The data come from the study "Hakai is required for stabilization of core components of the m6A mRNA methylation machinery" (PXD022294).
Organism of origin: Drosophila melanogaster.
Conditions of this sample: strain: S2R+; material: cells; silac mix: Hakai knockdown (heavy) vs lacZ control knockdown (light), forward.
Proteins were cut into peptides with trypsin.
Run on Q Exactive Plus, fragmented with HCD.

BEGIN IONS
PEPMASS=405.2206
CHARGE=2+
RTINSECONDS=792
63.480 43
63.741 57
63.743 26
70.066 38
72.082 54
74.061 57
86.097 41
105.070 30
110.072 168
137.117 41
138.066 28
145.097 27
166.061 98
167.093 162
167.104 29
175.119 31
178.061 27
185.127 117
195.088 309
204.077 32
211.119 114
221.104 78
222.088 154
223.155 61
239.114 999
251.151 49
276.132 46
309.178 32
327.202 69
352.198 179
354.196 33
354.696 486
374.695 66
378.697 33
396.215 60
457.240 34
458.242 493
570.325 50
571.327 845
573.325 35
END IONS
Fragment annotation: a_1 (74.06), Imm-L/I (86.10), Imm-H (110.07), y_1 (185.13), a_2 (211.12), b_2-H2O (221.10), int HI-CO (223.16), b_2 (239.11), int HI (251.15), y_3 (327.20), b_3 (352.20), y_6++ (354.70), prec-H2O++ (396.22), y_4 (458.24), y_5 (571.33)
Best hit: THIMAAR(+10.01) (prob. 99%)
Molecular formula: C27[13C]6H58N8[15N]4O9S; Theoretical neutral mass: 808.4253 Da; Explained intensity: 72%; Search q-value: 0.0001; Observed mass: 808.427 Da; Stretches of unproven order: none